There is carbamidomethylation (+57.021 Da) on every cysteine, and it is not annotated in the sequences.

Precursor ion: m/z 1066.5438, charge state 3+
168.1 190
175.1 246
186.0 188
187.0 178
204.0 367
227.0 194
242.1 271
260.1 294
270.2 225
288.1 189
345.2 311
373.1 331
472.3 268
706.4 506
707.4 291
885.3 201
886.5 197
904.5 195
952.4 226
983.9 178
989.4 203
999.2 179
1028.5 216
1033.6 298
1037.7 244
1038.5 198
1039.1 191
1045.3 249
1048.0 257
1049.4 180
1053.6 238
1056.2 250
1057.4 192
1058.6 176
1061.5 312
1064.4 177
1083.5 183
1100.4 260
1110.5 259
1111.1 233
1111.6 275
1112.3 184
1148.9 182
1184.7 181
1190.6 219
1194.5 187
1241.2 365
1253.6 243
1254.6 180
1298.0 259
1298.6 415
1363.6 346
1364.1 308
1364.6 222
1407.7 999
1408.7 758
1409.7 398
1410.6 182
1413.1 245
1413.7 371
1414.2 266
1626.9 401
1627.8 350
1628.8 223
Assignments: 175.1 [y1 +R], 288.1 [y2 +L], 706.4 [y6], 1053.6 [y9 +YAL], 1110.5 [y10 +G], 1253.6 [y11 +E(me)], 1626.9 [y14 +PIY], 1033.6 [y18^2], 1111.1 [y20^2 +GV], 1298.6 [y24^2], 1413.7 [y26^2 +VM], 999.2 [y28^3 +GI], 260.1 [b3 +TTG], 373.1 [b4 +I], 270.2 [y2-18], 242.1 [b3-18], 345.2 [a4], 472.3 [y4 or b5], 1363.6 [y25^2 or b26^2], 707.4 [y6+i], 1254.6 [y11+i], 1627.8 [y14+i]
Rank 1: TTGIVMDSGDGVTHTVPIYE(me)GYALPHAILR, 40%
Neutral mass: 3196.610 Da

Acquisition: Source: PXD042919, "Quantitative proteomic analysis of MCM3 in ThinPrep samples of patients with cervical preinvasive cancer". The sample originates from Homo sapiens. Recorded for this sample: material: cervical cytology cells (ThinPrep liquid-based sample); method: Orbitrap Fusion, DDA. Digestion of the proteins employed trypsin. Fragment m/z values are accurate only to about 0.5.